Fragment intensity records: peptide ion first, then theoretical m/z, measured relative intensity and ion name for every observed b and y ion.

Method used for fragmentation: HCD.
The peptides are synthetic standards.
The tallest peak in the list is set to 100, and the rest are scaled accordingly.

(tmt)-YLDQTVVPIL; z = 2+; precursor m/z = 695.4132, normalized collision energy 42
132.102, 2% [y1]; 245.186, 22% [y2]; 342.239, 34% [y3];
393.234, 36% [b1]; 441.307, 3% [y4]; 506.318, 30% [b2];
621.345, 96% [b3]; 749.403, 68% [b4]; 850.451, 100% [b5];
949.519, 31% [b6]; 1048.588, 7% [b7]

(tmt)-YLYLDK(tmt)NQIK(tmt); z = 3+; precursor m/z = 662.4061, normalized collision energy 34
366.234, 7% [y4^2+]; 376.276, 100% [y1]; 393.234, 90% [b1];
489.360, 38% [y2]; 506.318, 58% [b2]; 544.863, 81% [y5^2+];
602.377, 11% [y6^2+]; 617.418, 16% [y3]; 627.879, 8% [b6^2+];
658.919, 11% [y7^2+]; 669.381, 46% [b3]; 684.900, 10% [b7^2+];
731.461, 25% [y4]; 740.450, 17% [y8^2+]; 748.929, 28% [b8^2+];
782.465, 18% [b4]; 796.992, 21% [y9^2+]; 805.471, 10% [b9^2+];
897.492, 66% [b5]; 1203.746, 8% [y6]

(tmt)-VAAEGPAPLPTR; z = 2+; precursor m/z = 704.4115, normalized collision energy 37
175.119, 46% [y1]; 276.167, 3% [y2]; 329.239, 100% [b1];
373.219, 31% [y3]; 400.276, 62% [b2]; 471.313, 43% [b3];
486.303, 2% [y4]; 583.356, 17% [y5]; 600.355, 58% [b4];
654.393, 4% [y6]; 657.377, 61% [b5]; 751.446, 19% [y7];
754.430, 6% [b6]; 808.468, 81% [y8]; 825.467, 63% [b7];
922.520, 3% [b8]; 937.510, 16% [y9]; 1008.547, 22% [y10];
1035.604, 18% [b9]; 1079.584, 47% [y11]

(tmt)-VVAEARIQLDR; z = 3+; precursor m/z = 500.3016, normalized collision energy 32
175.119, 30% [y1]; 290.146, 1% [y2]; 322.690, 1% [y5^2+];
329.239, 6% [b1]; 403.230, 3% [y3]; 428.266, 4% [b6^2+];
428.307, 4% [b2]; 436.259, 100% [y7^2+]; 484.808, 2% [b7^2+];
499.344, 9% [b3]; 531.289, 7% [y4]; 536.299, 2% [y9^2+];
548.837, 6% [b8^2+]; 585.833, 7% [y10^2+]; 605.379, 4% [b9^2+];
628.387, 44% [b4]; 644.373, 8% [y5]; 662.893, 53% [b10^2+];
699.424, 2% [b5]

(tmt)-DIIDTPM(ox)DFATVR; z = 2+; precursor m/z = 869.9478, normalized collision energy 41
175.119, 37% [y1]; 274.187, 12% [y2]; 345.197, 100% [b1];
375.235, 4% [y3]; 446.272, 5% [y4]; 458.281, 44% [b2];
571.365, 22% [b3]; 593.341, 66% [y5]; 686.392, 65% [b4];
708.367, 7% [y6]; 787.440, 25% [b5]; 884.493, 1% [b6]

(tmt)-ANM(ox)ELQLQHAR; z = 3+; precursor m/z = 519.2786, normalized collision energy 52
175.119, 42% [y1]; 192.111, 3% [y3^2+]; 246.156, 15% [y2];
301.207, 30% [b1]; 383.215, 14% [y3]; 415.250, 100% [b2];
511.274, 11% [y4]; 562.286, 13% [b3]; 624.358, 13% [y5];
691.328, 10% [b4]; 752.416, 5% [y6]; 804.412, 1% [b5];
865.500, 1% [y7]

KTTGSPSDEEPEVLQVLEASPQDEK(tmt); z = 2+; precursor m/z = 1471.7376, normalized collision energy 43
376.276, 74% [y1]; 505.318, 100% [y2]; 620.345, 29% [y3];
748.404, 6% [y4]; 845.457, 83% [y5]; 932.489, 26% [y6];
1003.526, 18% [y7]; 1032.448, 58% [b10]; 1129.501, 5% [b11];
1132.568, 7% [y8]; 1245.652, 7% [y9]; 1258.543, 27% [b12];
1344.721, 4% [y10]; 1357.612, 9% [b13]; 1470.696, 4% [b14];
1598.754, 3% [b15]

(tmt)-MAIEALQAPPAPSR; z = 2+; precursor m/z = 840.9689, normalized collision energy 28
175.119, 10% [y1]; 359.204, 26% [y3]; 361.211, 54% [b1];
430.241, 3% [y4]; 432.248, 51% [b2]; 527.294, 8% [y5];
545.332, 44% [b3]; 624.346, 100% [y6]; 625.349, 18% [y12^2+];
674.374, 44% [b4]; 695.383, 28% [y7]; 745.412, 33% [b5];
823.442, 28% [y8]; 858.496, 31% [b6]; 936.526, 15% [y9];
986.554, 33% [b7]; 1007.563, 28% [y10]; 1057.591, 62% [b8];
1136.606, 28% [y11]; 1249.690, 18% [y12]; 1320.727, 21% [y13];
1322.734, 5% [b11]